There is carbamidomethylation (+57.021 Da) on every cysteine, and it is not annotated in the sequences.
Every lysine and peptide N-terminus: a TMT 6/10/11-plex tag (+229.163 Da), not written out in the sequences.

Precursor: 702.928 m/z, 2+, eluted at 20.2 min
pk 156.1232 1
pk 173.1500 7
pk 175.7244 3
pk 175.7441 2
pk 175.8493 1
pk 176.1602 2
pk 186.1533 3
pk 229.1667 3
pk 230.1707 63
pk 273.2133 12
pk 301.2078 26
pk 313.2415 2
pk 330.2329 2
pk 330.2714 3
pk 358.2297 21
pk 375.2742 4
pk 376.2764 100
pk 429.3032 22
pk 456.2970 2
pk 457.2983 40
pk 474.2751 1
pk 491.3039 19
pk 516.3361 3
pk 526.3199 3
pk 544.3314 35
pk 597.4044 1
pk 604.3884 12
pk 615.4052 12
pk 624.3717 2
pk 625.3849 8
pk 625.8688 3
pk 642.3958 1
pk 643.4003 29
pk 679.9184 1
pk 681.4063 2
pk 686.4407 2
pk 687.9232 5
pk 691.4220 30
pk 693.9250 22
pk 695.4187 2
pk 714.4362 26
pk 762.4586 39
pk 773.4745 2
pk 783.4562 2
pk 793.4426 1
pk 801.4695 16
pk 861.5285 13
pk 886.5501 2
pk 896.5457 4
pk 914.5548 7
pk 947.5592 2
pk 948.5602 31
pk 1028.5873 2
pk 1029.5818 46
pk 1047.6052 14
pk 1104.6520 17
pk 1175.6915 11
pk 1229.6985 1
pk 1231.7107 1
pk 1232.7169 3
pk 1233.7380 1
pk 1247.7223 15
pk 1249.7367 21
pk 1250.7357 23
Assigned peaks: {"376.2764": "y1", "491.3039": "y2", "604.3884": "y3", "691.4220": "y4", "762.4586": "y5", "861.5285": "y6", "948.5602": "y7", "1104.6520": "y9", "301.2078": "b1", "358.2297": "b2", "457.2983": "b3", "544.3314": "b4", "643.4003": "b5", "714.4362": "b6", "801.4695": "b7", "914.5548": "b8", "1029.5818": "b9", "474.2751": "y2-17", "526.3199": "b4-18", "625.3849": "b5-18", "783.4562": "b7-18", "896.5457": "b8-18", "273.2133": "a1", "330.2329": "a2", "429.3032": "a3", "516.3361": "a4", "615.4052": "a5", "686.4407": "a6", "773.4745": "a7", "693.9250": "p-18(2+)", "230.1707": "intact tag"}
Candidates, best first:
1. AGVSVASLDK, very high
Chemical formula: C56[13C]8H111N13[15N]2O19
Share of listed intensity explained: 82%
Cleavages seen: 9 of 9
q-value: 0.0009
Observed mass: 1403.841 Da
Order not shown by the fragments: none

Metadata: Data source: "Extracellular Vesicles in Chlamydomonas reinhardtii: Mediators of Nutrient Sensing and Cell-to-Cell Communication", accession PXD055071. The material is from Chlamydomonas reinhardtii. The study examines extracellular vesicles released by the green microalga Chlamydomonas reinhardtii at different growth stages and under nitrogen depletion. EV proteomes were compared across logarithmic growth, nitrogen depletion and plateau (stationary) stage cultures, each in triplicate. The sample: material: extracellular vesicles from culture medium. Digestion was done with trypsin. MS2 spectra: HCD, acquired on Orbitrap Fusion.